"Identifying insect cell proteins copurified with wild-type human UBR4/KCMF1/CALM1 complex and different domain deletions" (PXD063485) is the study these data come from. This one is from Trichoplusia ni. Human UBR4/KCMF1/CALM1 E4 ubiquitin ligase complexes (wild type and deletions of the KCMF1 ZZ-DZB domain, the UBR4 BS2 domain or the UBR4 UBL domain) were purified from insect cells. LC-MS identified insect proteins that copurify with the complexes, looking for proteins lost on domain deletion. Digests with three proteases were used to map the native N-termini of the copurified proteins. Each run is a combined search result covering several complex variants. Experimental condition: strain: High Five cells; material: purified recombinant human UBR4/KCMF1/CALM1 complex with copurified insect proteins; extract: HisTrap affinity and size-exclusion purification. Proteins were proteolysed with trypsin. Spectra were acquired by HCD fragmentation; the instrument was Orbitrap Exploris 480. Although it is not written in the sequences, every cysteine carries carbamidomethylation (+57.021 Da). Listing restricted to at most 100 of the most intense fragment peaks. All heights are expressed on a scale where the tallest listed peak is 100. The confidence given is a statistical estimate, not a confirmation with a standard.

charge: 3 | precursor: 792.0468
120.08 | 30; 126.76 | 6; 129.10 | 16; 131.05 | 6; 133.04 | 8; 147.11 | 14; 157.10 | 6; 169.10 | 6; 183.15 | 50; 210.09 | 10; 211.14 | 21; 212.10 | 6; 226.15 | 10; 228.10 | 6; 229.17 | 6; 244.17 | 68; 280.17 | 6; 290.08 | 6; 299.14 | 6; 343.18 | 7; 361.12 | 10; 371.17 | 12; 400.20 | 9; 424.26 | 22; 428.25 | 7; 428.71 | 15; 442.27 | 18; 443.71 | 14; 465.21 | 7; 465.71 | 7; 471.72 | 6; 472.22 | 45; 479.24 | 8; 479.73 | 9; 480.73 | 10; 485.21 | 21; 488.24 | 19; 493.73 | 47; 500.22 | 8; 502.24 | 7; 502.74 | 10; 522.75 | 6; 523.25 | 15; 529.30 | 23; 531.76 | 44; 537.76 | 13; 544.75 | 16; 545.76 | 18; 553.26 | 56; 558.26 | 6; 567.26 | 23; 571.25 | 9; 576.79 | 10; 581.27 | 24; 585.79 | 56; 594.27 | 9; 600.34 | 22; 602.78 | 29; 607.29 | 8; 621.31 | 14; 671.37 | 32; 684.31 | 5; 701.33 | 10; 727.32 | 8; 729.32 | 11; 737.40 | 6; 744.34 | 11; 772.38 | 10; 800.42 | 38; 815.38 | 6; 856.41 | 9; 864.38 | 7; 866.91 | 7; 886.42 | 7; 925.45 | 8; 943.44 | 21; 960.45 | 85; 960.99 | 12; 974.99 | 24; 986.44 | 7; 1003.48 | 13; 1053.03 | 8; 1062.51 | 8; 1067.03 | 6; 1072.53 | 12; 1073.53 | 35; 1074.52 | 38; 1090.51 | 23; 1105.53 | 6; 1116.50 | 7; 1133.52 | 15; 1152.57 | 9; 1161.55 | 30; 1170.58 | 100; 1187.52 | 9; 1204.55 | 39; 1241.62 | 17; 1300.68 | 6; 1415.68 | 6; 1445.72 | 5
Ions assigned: 147.11 (y1+ +K), 244.17 (y2+ +P), 442.27 (y4+ +PT), 529.30 (y5+ +S), 600.34 (y6+ +A), 671.37 (y7+ +A), 800.42 (y8+ +E), 960.45 (y9+ +C), 480.73 (y9++), 1073.53 (y10+ +L), 1170.58 (y11+ +P), 585.79 (y11++), 1241.62 (y12+ +A), 621.31 (y12++), 1445.72 (y14+ +GF), 131.05 (b1+ +[Carbamyl]-S), 228.10 (b2+ +P), 607.29 (b5+ +LHE), 744.34 (b6+ +H), 815.38 (b7+ +A), 465.21 (b8++ +N), 986.44 (b9+ +G), 493.73 (b9++), 1133.52 (b10+ +F), 567.26 (b10++), 1204.55 (b11+ +A), 602.78 (b11++), 129.10 (y1-H2O+), 226.15 (y2-H2O+), 424.26 (y4-H2O+), 471.72 (y9-H2O++), 1152.57 (y11-H2O+), 576.79 (y11-H2O++), 210.09 (b2-H2O+), 485.21 (b9-NH3++), 1116.50 (b10-NH3+), 558.26 (b10-H2O++), 1187.52 (b11-NH3+), 594.27 (b11-NH3++), 1105.53 (a10+), 169.10 (internal-AP), 183.15 (internal-PL-CO), 211.14 (internal-PL), 290.08 (internal-CE), 361.12 (internal-CEA), 371.17 (internal-PLC), 500.22 (internal-PLCE), 571.25 (internal-PLCEA), 120.08 (immonium F), 133.04 (immonium C(cam)), 465.71 (b8++ 13C)
Match: [Carbamyl]-SPLHEHANGFAPLCEAASPTPK (0.75)
Precursor neutral mass: 2373.119 Da